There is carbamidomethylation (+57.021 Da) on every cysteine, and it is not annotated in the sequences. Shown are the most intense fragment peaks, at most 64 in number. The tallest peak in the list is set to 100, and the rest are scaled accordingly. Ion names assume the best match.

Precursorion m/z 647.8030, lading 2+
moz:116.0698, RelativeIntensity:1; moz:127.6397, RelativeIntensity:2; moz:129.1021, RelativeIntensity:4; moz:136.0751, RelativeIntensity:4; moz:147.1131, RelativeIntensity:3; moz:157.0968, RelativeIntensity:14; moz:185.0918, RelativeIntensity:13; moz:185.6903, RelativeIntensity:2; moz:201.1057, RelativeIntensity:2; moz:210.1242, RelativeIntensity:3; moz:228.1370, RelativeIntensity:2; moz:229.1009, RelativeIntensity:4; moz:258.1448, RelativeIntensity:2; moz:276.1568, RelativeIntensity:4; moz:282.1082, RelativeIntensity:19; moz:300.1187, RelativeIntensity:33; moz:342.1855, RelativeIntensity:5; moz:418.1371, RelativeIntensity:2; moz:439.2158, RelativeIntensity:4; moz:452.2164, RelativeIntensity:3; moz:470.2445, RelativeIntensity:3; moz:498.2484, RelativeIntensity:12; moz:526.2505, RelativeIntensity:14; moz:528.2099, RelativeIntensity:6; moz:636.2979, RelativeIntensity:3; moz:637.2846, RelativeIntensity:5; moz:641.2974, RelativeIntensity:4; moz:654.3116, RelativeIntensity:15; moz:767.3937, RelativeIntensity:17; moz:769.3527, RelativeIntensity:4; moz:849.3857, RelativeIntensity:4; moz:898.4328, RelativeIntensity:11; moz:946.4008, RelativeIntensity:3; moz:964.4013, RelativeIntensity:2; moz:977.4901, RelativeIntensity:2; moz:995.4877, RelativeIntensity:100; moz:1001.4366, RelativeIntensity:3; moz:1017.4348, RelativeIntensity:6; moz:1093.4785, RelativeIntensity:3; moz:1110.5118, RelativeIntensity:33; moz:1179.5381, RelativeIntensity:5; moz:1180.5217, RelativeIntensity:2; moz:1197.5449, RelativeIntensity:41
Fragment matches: y1 at 147.1131; y2 at 276.1568; y3 at 439.2158; y4 at 526.2505; y5 at 654.3116; y6 at 767.3937; y7 at 898.4328; y8 at 995.4877; y8++ at 498.2484; y9 at 1110.5118; y10 at 1197.5449; b2 at 185.0918; b3 at 300.1187; b5 at 528.2099; b6 at 641.2974; b7 at 769.3527; y1-H2O at 129.1021; y2-H2O at 258.1448; y5-H2O at 636.2979; y5-NH3 at 637.2846; y9-NH3 at 1093.4785; y10-H2O at 1179.5381; y10-NH3 at 1180.5217; b3-H2O at 282.1082; b9-H2O at 1001.4366; a2 at 157.0968; int PM-CO at 201.1057; int PM at 229.1009; int PMI at 342.1855; int PMIQ at 470.2445; imm(Y) at 136.0751
Best candidate: PSDPMIQSYEK (99%)
Molecular formula: C56H87N13O20S
Precursor error: +0.3 ppm
Bond coverage: 10 of 10
Measured neutral mass: 1293.591 Da
Residues the ladder does not order: none

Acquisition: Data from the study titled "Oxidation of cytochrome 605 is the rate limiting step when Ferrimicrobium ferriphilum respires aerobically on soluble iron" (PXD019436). Organism: Ferrimicrobium acidiphilum DSM 19497. Cells lysed in 1% SDS with sonication, reduced with TCEP, alkylated with iodoacetamide, chloroform-methanol precipitated, trypsin digested, SepPak cleaned, basic reverse phase fractionated into 12 fractions; nano C18 LC on Orbitrap Fusion, DDA HCD. Experimental condition: strain: DSM 19497; material: cells. Proteolysis was carried out with trypsin. The peptide ions were fragmented by HCD; the mass spectrometer was Orbitrap Fusion.